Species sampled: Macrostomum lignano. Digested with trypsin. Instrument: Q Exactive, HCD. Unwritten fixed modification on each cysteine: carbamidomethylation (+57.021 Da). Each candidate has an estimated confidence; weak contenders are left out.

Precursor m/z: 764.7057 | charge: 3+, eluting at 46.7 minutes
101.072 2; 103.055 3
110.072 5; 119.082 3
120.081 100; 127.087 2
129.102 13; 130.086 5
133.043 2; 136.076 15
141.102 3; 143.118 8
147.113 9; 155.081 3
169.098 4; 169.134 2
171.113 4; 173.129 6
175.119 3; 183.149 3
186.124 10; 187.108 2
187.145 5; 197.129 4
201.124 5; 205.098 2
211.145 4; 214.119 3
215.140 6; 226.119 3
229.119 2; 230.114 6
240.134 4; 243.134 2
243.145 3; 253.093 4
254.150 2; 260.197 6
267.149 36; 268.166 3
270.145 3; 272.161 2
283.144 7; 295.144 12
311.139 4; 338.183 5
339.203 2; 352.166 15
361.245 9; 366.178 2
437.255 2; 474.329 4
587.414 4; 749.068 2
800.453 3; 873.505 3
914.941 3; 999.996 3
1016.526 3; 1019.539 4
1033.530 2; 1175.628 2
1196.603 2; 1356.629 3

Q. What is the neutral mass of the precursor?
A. 2291.095 Da, calculated as (m/z − 1.00728) × 3.

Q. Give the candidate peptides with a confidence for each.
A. FFGITQNKCYCGNDLLTLK
Confidence: very likely
Alternatives: none

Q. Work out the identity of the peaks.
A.
101.072  imm. Q
120.081  imm. F
129.102  y1-H2O
130.086  y1-NH3
133.043  imm. C(cam)
136.076  imm. Y
143.118  internal-GI-CO
147.113  y1
171.113  internal-GI
187.145  internal-IT-CO
197.129  internal-IT-H2O
201.124  internal-DL-CO
205.098  internal-FG
215.140  internal-IT
229.119  internal-DL
230.114  internal-TQ
243.145  internal-NK
254.150  internal-GIT-H2O
260.197  y2
267.149  a2
272.161  internal-GIT
295.144  b2
352.166  b3
361.245  y3
437.255  y8 2+
474.329  y4
587.414  y5
873.505  y8
1033.530  y9
1196.603  y10
1356.629  y11